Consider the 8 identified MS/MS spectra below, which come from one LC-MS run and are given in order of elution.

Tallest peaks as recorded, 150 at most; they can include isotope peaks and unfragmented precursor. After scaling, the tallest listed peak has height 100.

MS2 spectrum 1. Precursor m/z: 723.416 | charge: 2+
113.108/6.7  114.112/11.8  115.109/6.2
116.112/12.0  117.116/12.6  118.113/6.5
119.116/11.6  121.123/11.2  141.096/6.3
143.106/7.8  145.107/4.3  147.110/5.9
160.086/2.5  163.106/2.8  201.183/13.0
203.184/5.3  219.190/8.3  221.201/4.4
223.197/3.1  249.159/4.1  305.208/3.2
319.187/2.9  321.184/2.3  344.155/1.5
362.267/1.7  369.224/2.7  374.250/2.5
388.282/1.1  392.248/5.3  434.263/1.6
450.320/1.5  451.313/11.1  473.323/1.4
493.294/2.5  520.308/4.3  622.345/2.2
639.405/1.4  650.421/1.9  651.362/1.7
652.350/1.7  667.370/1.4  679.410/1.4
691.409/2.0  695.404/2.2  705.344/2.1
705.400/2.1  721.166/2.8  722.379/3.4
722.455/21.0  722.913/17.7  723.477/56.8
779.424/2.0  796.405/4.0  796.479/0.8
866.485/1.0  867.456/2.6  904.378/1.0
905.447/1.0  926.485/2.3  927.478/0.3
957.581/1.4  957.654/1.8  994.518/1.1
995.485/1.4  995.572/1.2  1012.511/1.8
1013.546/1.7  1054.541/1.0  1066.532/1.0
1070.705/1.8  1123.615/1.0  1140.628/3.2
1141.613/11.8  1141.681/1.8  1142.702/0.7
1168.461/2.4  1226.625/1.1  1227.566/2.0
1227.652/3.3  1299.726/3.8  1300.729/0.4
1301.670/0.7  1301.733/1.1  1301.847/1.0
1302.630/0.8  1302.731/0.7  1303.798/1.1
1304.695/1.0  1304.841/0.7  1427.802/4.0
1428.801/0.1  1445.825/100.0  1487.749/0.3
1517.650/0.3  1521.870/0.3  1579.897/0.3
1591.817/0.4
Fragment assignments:
y1 +K(itraq8) 451.313
y3 +AQ 650.421
b1 +(itraq8)-S 392.248
b2 +Q 520.308
b3 +F 667.370
b4 +E 796.405
b5 +A 867.456
parent 1445.825
tag reporter 113.108
tag reporter 114.112
tag reporter 115.109
tag reporter 116.112
tag reporter 117.116
tag reporter 118.113
tag reporter 119.116
tag reporter 121.123
Leading candidate: (itraq8)-SQFEAQK(itraq8)
Match probability: 0.90
Protein's organism: Homo sapiens

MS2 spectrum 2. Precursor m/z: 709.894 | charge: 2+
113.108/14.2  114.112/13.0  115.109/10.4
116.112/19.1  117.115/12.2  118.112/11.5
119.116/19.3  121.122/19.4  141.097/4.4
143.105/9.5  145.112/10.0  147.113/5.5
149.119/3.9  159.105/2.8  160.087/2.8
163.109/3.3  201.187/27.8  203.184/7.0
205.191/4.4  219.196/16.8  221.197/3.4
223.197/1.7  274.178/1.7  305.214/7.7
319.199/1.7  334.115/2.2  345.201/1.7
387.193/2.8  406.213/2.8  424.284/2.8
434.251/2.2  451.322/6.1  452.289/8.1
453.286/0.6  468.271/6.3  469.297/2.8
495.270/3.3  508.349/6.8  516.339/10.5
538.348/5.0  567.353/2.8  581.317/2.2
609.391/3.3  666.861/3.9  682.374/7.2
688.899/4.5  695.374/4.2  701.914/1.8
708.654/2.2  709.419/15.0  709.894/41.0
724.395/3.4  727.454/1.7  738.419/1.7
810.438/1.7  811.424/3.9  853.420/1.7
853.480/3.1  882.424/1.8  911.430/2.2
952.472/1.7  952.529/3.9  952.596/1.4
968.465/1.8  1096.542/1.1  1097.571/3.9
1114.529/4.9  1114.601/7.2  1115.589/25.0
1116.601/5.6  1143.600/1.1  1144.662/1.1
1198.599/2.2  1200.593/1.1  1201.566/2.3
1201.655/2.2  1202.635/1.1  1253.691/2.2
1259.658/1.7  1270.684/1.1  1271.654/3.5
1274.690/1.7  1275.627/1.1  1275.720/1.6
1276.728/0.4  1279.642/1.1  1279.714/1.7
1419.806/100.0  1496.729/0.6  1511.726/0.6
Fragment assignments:
y1 +K(itraq8) 451.322
y2 +G 508.349
b1 +(itraq8)-F 452.289
b3 +QD 695.374
b5 +TD 911.430
b6 +G 968.465
a1 424.284
parent++ 709.894
intact tag 305.214
tag reporter 113.108
tag reporter 114.112
tag reporter 115.109
tag reporter 116.112
tag reporter 117.115
tag reporter 118.112
tag reporter 119.116
tag reporter 121.122
Leading candidate: (itraq8)-FQDTDGK(itraq8)
Match probability: 0.90
Protein's organism: Homo sapiens

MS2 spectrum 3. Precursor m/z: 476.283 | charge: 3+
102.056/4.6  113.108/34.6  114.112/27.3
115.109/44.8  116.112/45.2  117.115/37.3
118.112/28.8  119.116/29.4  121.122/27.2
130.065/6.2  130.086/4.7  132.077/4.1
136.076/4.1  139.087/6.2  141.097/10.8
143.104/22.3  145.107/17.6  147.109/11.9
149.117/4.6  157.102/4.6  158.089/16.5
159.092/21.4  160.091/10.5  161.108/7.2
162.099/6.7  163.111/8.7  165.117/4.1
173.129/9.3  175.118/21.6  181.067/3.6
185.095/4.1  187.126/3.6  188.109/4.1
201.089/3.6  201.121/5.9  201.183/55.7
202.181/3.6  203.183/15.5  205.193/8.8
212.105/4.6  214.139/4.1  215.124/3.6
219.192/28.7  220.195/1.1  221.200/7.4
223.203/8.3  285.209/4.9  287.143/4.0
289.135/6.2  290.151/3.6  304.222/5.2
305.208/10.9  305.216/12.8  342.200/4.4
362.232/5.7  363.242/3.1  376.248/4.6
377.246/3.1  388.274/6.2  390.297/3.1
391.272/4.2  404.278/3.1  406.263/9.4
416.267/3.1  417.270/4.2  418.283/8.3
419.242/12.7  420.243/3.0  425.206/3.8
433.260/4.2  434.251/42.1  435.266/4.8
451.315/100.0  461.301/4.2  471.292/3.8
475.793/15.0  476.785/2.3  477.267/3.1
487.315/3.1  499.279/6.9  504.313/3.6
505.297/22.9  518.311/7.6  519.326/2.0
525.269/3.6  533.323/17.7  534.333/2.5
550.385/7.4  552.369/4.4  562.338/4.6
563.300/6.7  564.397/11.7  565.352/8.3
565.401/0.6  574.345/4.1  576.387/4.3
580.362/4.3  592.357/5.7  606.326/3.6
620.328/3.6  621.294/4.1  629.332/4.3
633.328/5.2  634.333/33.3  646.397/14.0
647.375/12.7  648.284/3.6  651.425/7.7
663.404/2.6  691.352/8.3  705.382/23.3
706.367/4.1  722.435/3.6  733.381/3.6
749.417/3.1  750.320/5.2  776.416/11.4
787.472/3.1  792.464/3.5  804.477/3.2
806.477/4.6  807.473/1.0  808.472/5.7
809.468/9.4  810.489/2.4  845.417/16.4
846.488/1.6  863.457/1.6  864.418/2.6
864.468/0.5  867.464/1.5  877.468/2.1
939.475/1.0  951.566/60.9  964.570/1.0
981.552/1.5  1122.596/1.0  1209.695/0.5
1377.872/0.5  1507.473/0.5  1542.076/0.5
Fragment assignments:
y1 +K(itraq8) 451.315
y2 +I 564.397
y3 +S 651.425
b1 +(itraq8)-E 434.251
b2 +A 505.297
b3 +E 634.333
b4 +A 705.382
b5 +A 776.416
b6-H2O 845.417
a1 406.263
a3 606.326
tag reporter 113.108
tag reporter 114.112
tag reporter 115.109
tag reporter 116.112
tag reporter 117.115
tag reporter 118.112
tag reporter 119.116
tag reporter 121.122
y2 iso1 565.401
Leading candidate: (itraq8)-EAEAASIK(itraq8)
Match probability: 0.99
Protein's organism: Homo sapiens

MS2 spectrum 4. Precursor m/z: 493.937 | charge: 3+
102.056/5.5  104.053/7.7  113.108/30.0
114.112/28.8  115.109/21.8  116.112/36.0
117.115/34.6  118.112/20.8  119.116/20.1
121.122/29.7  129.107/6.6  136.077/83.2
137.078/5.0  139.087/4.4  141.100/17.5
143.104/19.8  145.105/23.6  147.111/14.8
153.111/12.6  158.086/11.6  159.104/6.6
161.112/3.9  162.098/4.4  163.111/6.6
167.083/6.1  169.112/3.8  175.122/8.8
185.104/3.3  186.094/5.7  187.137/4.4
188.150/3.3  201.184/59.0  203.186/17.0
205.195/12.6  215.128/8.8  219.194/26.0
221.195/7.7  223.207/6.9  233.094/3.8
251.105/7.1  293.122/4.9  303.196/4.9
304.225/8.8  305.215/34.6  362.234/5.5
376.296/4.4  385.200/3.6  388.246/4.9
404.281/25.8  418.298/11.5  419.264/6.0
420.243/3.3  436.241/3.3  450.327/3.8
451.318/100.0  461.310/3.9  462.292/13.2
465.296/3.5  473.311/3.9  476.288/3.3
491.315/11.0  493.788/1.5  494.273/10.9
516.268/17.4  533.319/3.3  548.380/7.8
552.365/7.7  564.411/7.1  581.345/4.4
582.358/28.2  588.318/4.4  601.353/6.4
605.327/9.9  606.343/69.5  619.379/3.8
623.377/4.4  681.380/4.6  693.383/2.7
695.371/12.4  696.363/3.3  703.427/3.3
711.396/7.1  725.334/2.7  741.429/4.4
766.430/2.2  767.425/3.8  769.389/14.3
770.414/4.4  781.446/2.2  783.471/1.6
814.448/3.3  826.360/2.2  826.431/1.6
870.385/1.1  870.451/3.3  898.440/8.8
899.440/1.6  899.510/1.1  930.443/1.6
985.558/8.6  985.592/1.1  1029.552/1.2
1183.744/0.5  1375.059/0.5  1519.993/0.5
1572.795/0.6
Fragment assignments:
y1 +K(itraq8) 451.318
y2 +M 582.358
y3 +E 711.396
b1 +(itraq8)-V 404.281
b2 +S 491.315
b3 +D 606.343
b4 +Y 769.389
b5 +E 898.440
y3-H2O 693.383
b2-H2O 473.311
b3-H2O 588.318
a5 870.451
imm(E) 102.056
imm(M) 104.053
imm(Y) 136.077
intact tag 305.215
tag reporter 113.108
tag reporter 114.112
tag reporter 115.109
tag reporter 116.112
tag reporter 117.115
tag reporter 118.112
tag reporter 119.116
tag reporter 121.122
b5 iso1 899.440
Leading candidate: (itraq8)-VSDYEMK(itraq8)
Match probability: 0.99
Protein's organism: Homo sapiens

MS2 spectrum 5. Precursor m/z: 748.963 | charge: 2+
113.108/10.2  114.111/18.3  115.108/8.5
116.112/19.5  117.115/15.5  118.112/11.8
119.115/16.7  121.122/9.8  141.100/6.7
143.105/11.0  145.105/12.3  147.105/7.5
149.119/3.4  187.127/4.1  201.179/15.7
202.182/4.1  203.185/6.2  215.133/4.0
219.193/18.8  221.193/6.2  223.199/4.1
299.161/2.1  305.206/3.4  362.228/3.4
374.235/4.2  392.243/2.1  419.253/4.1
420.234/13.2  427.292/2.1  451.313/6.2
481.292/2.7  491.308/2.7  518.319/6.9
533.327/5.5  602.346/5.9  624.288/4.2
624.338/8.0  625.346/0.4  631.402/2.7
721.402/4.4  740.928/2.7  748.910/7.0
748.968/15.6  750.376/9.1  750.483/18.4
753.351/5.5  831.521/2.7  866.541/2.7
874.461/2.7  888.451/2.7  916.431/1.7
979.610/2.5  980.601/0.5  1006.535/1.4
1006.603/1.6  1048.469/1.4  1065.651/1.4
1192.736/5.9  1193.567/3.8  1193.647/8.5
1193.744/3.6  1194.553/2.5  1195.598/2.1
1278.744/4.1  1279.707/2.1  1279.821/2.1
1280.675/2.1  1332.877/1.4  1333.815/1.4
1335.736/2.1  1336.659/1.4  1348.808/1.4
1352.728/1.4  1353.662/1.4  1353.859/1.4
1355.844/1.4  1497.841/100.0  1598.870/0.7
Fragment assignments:
y1 +K(itraq8) 451.313
y5 866.541
y6 +L 979.610
b1 +(itraq8)-N 419.253
b2 +V 518.319
b3 +L 631.402
b5 +SL 831.521
y6-H2O++ 481.292
tag reporter 113.108
tag reporter 114.111
tag reporter 115.108
tag reporter 116.112
tag reporter 117.115
tag reporter 118.112
tag reporter 119.115
tag reporter 121.122
Leading candidate: (itraq8)-NVLSLTNK(itraq8)
Match probability: 0.90
Protein's organism: Homo sapiens

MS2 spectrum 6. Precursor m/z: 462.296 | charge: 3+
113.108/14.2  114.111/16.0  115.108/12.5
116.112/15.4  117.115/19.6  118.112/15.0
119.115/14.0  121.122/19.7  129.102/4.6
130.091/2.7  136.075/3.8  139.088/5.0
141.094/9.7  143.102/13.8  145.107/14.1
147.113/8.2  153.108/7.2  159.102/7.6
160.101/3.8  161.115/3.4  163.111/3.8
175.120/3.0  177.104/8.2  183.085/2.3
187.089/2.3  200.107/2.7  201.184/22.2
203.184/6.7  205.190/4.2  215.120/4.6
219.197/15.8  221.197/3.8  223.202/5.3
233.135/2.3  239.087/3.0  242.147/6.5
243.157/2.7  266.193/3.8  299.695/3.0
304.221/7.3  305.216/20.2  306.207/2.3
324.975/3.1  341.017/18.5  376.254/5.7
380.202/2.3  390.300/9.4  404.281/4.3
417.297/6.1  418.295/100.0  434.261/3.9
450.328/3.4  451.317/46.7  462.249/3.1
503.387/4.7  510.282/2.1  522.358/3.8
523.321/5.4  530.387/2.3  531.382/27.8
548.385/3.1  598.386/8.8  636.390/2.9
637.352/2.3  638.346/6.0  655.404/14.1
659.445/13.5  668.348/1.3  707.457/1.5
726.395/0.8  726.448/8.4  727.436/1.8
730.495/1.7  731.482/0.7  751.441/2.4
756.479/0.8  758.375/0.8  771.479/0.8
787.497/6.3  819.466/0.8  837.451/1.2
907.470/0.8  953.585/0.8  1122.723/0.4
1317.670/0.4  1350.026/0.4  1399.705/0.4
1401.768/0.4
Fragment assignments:
y1 +K(itraq8) 451.317
y2 +F 598.386
y2++ 299.695
y3 +G 655.404
y4 +A 726.448
b1 +(itraq8)-I 418.295
b2 +L 531.382
b3 +Q 659.445
b5 +AG 787.497
a1 390.300
a2 503.387
tag reporter 113.108
tag reporter 114.111
tag reporter 115.108
tag reporter 116.112
tag reporter 117.115
tag reporter 118.112
tag reporter 119.115
tag reporter 121.122
Leading candidate: (itraq8)-ILQAGFK(itraq8)
Match probability: 0.99
Protein's organism: Homo sapiens

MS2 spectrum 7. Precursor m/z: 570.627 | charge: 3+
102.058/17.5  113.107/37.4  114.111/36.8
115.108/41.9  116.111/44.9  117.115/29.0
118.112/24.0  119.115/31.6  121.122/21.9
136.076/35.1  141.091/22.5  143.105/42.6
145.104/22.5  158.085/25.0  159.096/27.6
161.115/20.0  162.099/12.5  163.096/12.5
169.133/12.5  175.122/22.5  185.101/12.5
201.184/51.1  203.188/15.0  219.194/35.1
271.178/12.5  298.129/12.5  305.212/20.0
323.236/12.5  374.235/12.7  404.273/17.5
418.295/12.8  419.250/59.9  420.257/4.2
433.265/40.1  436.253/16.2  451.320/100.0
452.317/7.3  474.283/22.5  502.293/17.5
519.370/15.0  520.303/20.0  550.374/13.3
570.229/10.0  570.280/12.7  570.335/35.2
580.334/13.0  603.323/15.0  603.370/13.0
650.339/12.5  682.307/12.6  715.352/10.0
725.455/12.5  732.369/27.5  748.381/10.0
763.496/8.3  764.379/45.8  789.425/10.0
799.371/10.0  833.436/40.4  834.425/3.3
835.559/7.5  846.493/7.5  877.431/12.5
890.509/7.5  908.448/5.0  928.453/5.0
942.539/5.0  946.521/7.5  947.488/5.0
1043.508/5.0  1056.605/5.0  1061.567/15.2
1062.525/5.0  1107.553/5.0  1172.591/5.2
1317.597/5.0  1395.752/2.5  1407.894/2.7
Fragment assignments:
y1 +R 175.122
y3 +WL 474.283
y4 +E 603.323
y5 +E 732.369
b1 +(itraq8)-N 419.250
b2 +T 520.303
b4 +ED 764.379
b7 +LTE 1107.553
y2-NH3 271.178
y5-NH3 715.352
y8-H2O 1043.508
b2-H2O 502.293
intact tag 305.212
tag reporter 113.107
tag reporter 114.111
tag reporter 115.108
tag reporter 116.111
tag reporter 117.115
tag reporter 118.112
tag reporter 119.115
tag reporter 121.122
b1 iso1 420.257
Leading candidate: (itraq8)-NTEDLTEEWLR
Match probability: 0.99
Protein's organism: Homo sapiens

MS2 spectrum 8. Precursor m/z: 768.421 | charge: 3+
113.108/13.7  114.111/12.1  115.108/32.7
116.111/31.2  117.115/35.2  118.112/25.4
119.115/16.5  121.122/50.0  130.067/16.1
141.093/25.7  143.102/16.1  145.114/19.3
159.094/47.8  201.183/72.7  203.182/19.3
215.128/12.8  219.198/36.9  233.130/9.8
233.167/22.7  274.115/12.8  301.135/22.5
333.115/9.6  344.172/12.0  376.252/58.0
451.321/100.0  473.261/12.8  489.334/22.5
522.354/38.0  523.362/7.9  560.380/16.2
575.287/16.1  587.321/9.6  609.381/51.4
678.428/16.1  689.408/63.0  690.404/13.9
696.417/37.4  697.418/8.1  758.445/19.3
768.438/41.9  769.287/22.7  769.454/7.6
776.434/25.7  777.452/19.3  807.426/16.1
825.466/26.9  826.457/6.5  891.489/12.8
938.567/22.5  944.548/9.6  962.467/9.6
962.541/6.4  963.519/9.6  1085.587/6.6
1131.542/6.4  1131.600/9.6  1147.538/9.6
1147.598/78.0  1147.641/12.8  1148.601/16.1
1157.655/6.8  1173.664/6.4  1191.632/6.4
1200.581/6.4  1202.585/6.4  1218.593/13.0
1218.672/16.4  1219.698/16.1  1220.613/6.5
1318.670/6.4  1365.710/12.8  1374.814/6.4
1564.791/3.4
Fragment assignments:
y1 +K(itraq8) 451.321
y2 +A 522.354
y3 +S 609.381
y4 +S 696.417
y5 +E 825.466
b1 +(itraq8)-A 376.252
b2 +L 489.334
b3 +A 560.380
b4 +E 689.408
b5 +S 776.434
b6 +W 962.541
b8 +NA 1147.598
b10 +AF 1365.710
b5-H2O 758.445
imm(W) 159.094
tag reporter 113.108
tag reporter 114.111
tag reporter 115.108
tag reporter 116.111
tag reporter 117.115
tag reporter 118.112
tag reporter 119.115
tag reporter 121.122
y4 iso1 697.418
b8 iso1 1148.601
Leading candidate: (itraq8)-ALAESWNAAFLESSAK(itraq8)
Match probability: 0.99
Protein's organism: Homo sapiens

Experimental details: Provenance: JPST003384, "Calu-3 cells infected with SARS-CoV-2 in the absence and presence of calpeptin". The specimen is from Homo sapiens. Experimental condition: strain: Calu-3; material: cells. enzyme=trypsin. Tandem mass spectra were obtained on TripleTOF 5600.